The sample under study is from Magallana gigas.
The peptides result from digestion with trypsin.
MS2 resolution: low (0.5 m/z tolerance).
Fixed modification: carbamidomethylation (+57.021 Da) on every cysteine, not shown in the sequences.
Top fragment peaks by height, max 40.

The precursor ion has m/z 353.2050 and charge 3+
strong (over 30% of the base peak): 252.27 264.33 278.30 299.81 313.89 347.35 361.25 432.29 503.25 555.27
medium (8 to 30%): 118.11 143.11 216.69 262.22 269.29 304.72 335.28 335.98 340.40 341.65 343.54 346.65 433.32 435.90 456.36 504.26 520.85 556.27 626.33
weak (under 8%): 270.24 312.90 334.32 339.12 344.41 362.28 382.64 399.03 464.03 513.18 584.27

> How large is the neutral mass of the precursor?
1056.593 Da, obtained as 3 × (m/z − 1.00728).

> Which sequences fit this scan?
LREGVAAVDK
Assignment confidence: almost certain, 99%

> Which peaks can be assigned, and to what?
216.69: y4^2+
252.27: y5^2+
262.22: y2
269.29: b5-H2O^2+
278.30: b5^2+
304.72: b6-H2O^2+
313.89: b6^2+
340.40: b7-H2O^2+
347.35: prec-H2O^3+
361.25: y3
362.28: y3 M+1
399.03: b8^2+
432.29: y4
433.32: y4 M+1
456.36: b4 or b9^2+
503.25: y5
504.26: y5 M+1
555.27: b5
556.27: b5 M+1
584.27: y6-H2O
626.33: b6

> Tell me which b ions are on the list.
b5, b6 and b8.

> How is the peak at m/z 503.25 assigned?
m/z 503.25 is due to y5, that is, the last 5 residues (AAVDK), charge 1+.

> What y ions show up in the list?
y2, y3, y4 and y5.